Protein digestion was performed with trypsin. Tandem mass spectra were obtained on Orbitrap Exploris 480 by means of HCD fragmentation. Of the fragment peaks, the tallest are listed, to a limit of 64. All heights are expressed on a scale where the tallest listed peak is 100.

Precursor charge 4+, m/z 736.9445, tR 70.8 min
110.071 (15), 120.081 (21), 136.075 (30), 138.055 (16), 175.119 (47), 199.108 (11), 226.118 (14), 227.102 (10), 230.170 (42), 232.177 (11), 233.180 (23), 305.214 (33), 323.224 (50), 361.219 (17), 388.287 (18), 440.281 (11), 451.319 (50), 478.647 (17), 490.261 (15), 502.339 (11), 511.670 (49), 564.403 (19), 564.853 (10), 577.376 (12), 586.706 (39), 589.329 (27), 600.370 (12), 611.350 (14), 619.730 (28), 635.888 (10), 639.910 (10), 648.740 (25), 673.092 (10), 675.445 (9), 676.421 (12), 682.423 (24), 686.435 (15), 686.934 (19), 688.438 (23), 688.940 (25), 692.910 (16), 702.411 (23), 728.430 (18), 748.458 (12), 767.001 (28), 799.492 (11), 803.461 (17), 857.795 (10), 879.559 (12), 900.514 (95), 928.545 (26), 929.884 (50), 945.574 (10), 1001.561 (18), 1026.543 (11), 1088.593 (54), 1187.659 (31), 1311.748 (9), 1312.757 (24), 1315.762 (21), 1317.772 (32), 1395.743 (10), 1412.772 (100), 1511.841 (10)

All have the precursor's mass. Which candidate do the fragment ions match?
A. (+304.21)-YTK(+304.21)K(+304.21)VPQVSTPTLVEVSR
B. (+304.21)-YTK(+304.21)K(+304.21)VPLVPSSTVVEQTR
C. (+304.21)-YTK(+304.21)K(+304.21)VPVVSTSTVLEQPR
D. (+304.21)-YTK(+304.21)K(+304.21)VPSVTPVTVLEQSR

A, peptide (+304.21)-YTK(+304.21)K(+304.21)VPQVSTPTLVEVSR.

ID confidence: firm, 99%
Fragment annotation: 175.119 (y1), 361.219 (y3), 490.261 (y4), 589.329 (y5), 702.411 (y6), 803.461 (y7), 900.514 (y8), 1001.561 (y9), 1088.593 (y10), 1187.659 (y11), 1412.772 (y13), 1511.841 (y14), 478.647 (b4+++), 767.001 (b5++), 511.670 (b5+++), 879.559 (b7++), 586.706 (b7+++), 619.730 (b8+++), 648.740 (b9+++), 682.423 (b10+++), 748.458 (b12+++), 1395.743 (y13-NH3), 440.281 (a1), 199.108 (int. TP), 226.118 (int. PQ), 136.075 (imm(Y)), 305.214 (intact tag)